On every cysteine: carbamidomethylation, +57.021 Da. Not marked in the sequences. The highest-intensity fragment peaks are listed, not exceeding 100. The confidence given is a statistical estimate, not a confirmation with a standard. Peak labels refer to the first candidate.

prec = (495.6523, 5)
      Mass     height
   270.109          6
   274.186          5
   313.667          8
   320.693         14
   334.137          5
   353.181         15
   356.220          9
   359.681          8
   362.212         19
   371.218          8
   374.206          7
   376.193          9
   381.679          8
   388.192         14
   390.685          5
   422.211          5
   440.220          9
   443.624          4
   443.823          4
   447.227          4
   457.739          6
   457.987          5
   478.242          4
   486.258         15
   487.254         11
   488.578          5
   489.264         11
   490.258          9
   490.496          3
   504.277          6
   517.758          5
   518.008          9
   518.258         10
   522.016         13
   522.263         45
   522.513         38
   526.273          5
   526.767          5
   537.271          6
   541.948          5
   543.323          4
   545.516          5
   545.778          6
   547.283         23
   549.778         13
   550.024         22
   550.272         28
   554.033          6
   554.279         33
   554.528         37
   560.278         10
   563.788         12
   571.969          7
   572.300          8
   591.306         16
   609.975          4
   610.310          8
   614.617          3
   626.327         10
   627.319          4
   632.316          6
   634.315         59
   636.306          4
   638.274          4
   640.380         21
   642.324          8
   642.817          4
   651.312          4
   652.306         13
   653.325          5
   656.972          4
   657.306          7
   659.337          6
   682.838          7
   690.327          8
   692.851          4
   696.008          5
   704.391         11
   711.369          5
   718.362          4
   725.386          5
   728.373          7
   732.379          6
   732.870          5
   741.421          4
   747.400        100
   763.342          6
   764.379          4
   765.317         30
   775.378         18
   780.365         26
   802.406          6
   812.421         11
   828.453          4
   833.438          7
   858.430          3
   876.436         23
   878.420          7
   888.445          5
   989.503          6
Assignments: y4 (489.264) | y5 +H (626.327) | y5(2+) (313.667) | y6 +V (725.386) | y7 +Y (888.445) | y8 +T (989.503) | y9(2+) +H (563.788) | y9(3+) (376.193) | y10(2+) +H (632.316) | y11(2+) +T (682.838) | y12(2+) +V (732.379) | y12(3+) (488.578) | y13(3+) +L (526.273) | y14(3+) +H (571.969) | y15(3+) +N (609.975) | y18(5+) +EQF (447.227) | y8-18(2+) (486.258) | y14(3+) M+1 (572.300) | y15(3+) M+1 (610.310)
First choice: ELEQFNHLVTHHTYVHENVK (0.45) / ELQQFNHLVTHHTYVHENVK as its M+1 isotope (0.45)
Different peptides fit this precursor.
Measured neutral mass: 2473.225 Da

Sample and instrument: Sample from Myxococcus xanthus DK 1622. Conditions of this sample: strain: DK1622 background; material: cells. Digestion was done with trypsin. Acquired on Orbitrap Exploris 480 with HCD.